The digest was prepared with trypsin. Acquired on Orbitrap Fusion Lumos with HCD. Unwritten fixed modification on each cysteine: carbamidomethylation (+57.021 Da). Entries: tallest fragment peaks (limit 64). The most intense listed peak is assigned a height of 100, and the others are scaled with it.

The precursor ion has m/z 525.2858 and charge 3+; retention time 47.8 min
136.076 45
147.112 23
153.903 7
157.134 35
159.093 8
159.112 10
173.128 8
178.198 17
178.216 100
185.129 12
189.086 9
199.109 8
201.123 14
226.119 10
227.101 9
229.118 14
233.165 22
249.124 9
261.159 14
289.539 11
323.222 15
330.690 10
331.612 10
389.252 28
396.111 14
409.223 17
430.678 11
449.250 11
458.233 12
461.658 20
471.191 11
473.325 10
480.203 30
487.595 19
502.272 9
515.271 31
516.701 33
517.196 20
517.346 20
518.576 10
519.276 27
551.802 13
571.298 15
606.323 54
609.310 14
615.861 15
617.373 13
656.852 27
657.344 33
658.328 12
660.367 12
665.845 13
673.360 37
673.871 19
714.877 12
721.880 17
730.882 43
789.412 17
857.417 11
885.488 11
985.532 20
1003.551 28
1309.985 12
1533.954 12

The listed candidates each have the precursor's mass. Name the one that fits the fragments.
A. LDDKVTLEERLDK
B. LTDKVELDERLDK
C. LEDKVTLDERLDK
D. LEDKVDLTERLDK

A, which is LDDKVTLEERLDK. Looking at matched b and y ions, we get 13 for A, 5 for B, 5 for C and 5 for D.

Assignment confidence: secure, 99%
Fragment assignments: 730.882 is y12(2+) | 673.360 is y11(2+) | 1003.551 is y8 | 519.276 is precursor-H2O(3+) | 656.852 is b11(2+) | 147.112 is y1 | 985.532 is y8-H2O | 721.880 is y12-H2O(2+) | 789.412 is y6 | 615.861 is y10(2+) | 571.298 is b5 | 201.123 is a2 | 229.118 is b2 | 551.802 is y9(2+) | 660.367 is y5 | 449.250 is y11(3+) | 330.690 is y5(2+) | 502.272 is y8(2+)